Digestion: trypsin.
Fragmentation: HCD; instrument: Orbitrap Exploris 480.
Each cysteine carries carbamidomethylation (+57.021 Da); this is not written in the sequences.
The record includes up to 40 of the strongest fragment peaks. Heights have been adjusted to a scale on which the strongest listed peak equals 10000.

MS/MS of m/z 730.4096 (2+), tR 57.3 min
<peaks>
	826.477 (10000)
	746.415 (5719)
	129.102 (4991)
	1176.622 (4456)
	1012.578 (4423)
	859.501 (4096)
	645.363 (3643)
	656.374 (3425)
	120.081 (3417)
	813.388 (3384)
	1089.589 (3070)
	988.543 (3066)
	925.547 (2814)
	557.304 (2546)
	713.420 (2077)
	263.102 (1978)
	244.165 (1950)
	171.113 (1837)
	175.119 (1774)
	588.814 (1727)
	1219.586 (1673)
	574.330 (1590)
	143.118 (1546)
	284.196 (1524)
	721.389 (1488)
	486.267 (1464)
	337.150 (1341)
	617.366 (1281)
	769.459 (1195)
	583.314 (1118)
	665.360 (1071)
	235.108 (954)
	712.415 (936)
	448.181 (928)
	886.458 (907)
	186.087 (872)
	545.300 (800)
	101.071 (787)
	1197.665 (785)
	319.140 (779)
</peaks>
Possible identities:
1. GLLSTEITAGDVKR, probability 99%
Chemical formula: C62H110N18O22
Calculated mass: 1458.8042 Da
Matched intensity: 41%
Bonds covered: 9 of 13
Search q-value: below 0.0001
Neutral mass: 1458.805 Da
Order taken from the database: G1-L2, G10-K13
Peaks accounted for:
<peaks>
	826.477 (10000) [unassigned]
	746.415 (5719) [y7]
	129.102 (4991) [unassigned]
	1176.622 (4456) [y11]
	1012.578 (4423) [unassigned]
	859.501 (4096) [y8]
	645.363 (3643) [y6]
	656.374 (3425) [unassigned]
	120.081 (3417) [unassigned]
	813.388 (3384) [unassigned]
	1089.589 (3070) [y10]
	988.543 (3066) [y9]
	925.547 (2814) [unassigned]
	557.304 (2546) [y5-17]
	713.420 (2077) [unassigned]
	263.102 (1978) [unassigned]
	244.165 (1950) [unassigned]
	171.113 (1837) [b2]
	175.119 (1774) [y1]
	588.814 (1727) [y11^2]
	1219.586 (1673) [unassigned]
	574.330 (1590) [y5]
	143.118 (1546) [a2]
	284.196 (1524) [b3]
	721.389 (1488) [unassigned]
	486.267 (1464) [unassigned]
	337.150 (1341) [unassigned]
	617.366 (1281) [unassigned]
	769.459 (1195) [unassigned]
	583.314 (1118) [b6-18]
	665.360 (1071) [unassigned]
	235.108 (954) [unassigned]
	712.415 (936) [unassigned]
	448.181 (928) [unassigned]
	886.458 (907) [unassigned]
	186.087 (872) [unassigned]
	545.300 (800) [y10^2]
	101.071 (787) [unassigned]
	1197.665 (785) [unassigned]
	319.140 (779) [unassigned]
</peaks>
Probable second peptide in the scan: FNGQSVGIVANQPK [z=2] - y2 244.165, b3 319.140, y4 486.267, y6 656.374, y7 769.459, y8 826.477, y9 925.547, y10 1012.578, y12 1197.665